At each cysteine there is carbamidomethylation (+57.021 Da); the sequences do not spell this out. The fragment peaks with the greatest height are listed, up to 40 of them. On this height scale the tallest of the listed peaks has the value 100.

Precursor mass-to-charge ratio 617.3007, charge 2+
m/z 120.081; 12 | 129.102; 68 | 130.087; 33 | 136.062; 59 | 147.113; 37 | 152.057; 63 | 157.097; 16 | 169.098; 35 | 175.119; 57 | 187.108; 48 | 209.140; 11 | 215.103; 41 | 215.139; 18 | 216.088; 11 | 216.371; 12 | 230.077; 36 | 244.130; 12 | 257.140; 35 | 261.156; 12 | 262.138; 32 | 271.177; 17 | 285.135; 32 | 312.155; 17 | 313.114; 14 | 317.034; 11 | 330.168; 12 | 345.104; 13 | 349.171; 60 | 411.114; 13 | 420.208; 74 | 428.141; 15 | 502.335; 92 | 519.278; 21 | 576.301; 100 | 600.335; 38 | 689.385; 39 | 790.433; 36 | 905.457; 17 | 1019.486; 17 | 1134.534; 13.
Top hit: VDNDTLGVASDK
Reliability: 99%
Runners-up: none
Elemental formula: C50H84N14O22
Bond coverage: 11 of 11
Precursor neutral mass: 1232.587 Da
Residues the ladder does not order: none
What each peak is:
147.113	y1
262.138	y2
349.171	y3
420.208	y4
519.278	y5
576.301	y6
689.385	y7
790.433	y8
905.457	y9
1019.486	y10
1134.534	y11
215.103	b2
129.102	y1-H2O
130.087	y1-NH3
244.130	y2-H2O
187.108	a2
157.097	internal-GV
215.139	internal-TL
230.077	internal-DN
312.155	internal-DTL-H2O
330.168	internal-DTL
345.104	internal-DND

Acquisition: Species in the dataset: Candida albicans and Proteus mirabilis HI4320. Sample conditions: strain: HI4320; medium: KBM cell culture medium; treatment: none (unconditioned medium); time: 5 h. Proteins were digested with trypsin. Spectra from Q Exactive HF.